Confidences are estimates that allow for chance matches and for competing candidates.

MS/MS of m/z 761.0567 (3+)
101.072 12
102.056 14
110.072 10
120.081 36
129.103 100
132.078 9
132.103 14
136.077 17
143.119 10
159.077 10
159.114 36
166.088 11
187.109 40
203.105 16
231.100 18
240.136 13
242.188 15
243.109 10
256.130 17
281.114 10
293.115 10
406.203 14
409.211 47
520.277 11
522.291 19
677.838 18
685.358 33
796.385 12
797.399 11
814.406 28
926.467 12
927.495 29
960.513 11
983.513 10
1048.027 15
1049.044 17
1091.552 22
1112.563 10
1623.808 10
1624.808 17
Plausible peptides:
1) VSSAGQKPDLENQLEYLKDF (high, 99%)
Modified residues: none | Chemical formula: C101H157N25O35 | Precursor mass error: +9.1 ppm | Bonds covered: 12 of 19 | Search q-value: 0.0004 | Measured neutral mass: 2280.148 Da
Assignments:
mz,ion
101.07,Q immonium
102.06,E immonium
120.08,F immonium
136.08,Y immonium
159.08,internal SA
159.11,a2
166.09,y1
187.11,b2
242.19,internal LK
243.11,internal NQ
256.13,b3-H2O
281.11,y2
293.12,internal EY
406.20,internal LEY
409.21,y3
520.28,internal YLKD
522.29,y4
677.84,b13++
685.36,y5
796.39,y6-H2O
814.41,y6
927.50,y7
983.51,b10
1048.03,y18++
1091.55,y19++
1112.56,b11
1623.81,y13
1624.81,y13 13C

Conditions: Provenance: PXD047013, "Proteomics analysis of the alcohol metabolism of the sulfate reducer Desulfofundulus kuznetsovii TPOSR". Source species: Desulfofundulus sp. TPOSR. Sample conditions: strain: TPOSR (DSM 110707); genome: GCF_011393055.1; material: cells; treatment: methanol (20 mM) as electron donor; time: mid-exponential phase. Protease used: trypsin. The peptide ions were fragmented by HCD; the mass spectrometer was Orbitrap Exploris 480.